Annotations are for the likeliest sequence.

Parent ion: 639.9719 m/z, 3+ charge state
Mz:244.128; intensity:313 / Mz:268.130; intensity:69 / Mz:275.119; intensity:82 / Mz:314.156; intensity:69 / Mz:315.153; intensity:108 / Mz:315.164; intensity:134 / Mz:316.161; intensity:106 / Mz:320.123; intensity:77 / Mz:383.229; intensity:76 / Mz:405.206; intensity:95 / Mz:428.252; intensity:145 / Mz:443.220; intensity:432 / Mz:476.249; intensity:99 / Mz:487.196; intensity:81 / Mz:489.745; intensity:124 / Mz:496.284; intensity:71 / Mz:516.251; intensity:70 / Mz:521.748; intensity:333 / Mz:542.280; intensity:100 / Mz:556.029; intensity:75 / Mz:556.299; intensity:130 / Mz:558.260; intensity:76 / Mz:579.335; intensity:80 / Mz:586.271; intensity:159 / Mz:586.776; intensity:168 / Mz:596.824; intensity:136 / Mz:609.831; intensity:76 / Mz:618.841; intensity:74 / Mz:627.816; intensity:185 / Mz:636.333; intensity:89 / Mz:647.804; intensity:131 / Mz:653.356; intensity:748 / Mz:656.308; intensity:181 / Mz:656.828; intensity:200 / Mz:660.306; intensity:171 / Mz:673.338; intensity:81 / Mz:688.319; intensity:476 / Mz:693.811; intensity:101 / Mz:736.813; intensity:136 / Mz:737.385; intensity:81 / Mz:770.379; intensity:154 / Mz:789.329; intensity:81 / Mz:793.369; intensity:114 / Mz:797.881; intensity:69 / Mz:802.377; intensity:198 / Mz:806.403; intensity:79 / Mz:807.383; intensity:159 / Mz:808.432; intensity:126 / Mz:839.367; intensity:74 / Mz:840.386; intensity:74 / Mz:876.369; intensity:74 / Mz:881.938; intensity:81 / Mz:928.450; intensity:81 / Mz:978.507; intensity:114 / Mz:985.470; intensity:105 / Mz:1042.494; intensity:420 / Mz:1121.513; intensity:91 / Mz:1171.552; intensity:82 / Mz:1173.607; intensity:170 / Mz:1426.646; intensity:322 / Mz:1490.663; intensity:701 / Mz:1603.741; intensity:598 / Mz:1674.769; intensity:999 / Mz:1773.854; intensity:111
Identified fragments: 443.220 (y3), 556.299 (y4), 653.356 (y5), 928.450 (y7), 985.470 (y8), 1042.494 (y9), 521.748 (y9++), 1171.552 (y10), 586.271 (y10++), 688.319 (y12++), 1490.663 (y13), 1603.741 (y14), 802.377 (y14++), 1674.769 (y15), 1773.854 (y16), 244.128 (b3), 315.164 (b4), 428.252 (b5), 636.333 (y5-NH3), 736.813 (y13-H2O++), 770.379 (y14-CH4SO++), 793.369 (y14-H2O++), 797.881 (b16-H2O++), 320.123 (int. N(+0.98)GF), 586.776 (y10++ M+1)
Interpretation: SGVAIN(+0.98)GFEGGQM(+15.99)PLHMR
Probability: 99%
PTMs: deamidation on N6 and oxidation on M13
Molecular formula: C81H128N24O26S2
Error: +3.4 ppm
Matched intensity: 62%
Bonds covered: 12 of 17
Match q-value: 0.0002
Protein match: Large ribosomal subunit protein uL15 (rplO, B8H4F3)
Location: 43-60
Organism: Caulobacter vibrioides
Precursor neutral mass: 1916.894 Da

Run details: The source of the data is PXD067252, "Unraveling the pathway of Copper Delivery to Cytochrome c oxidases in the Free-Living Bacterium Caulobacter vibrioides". The sample under study is from Caulobacter vibrioides NA1000. The study examines how Caulobacter vibrioides delivers copper to its aa3-type and cbb3-type cytochrome c oxidases, including the roles of the FixI ATPase, the PccA chaperone, CtaG and the outer membrane receptor TccA. Label-free proteomics compared whole-cell proteomes of wild type and Cu-trafficking or oxidase mutants, and of cells grown aerobically or microaerobically in PYE medium. Experimental condition: strain: NA1000; material: whole cells. Protease used: trypsin. Instrument: timsTOF Pro.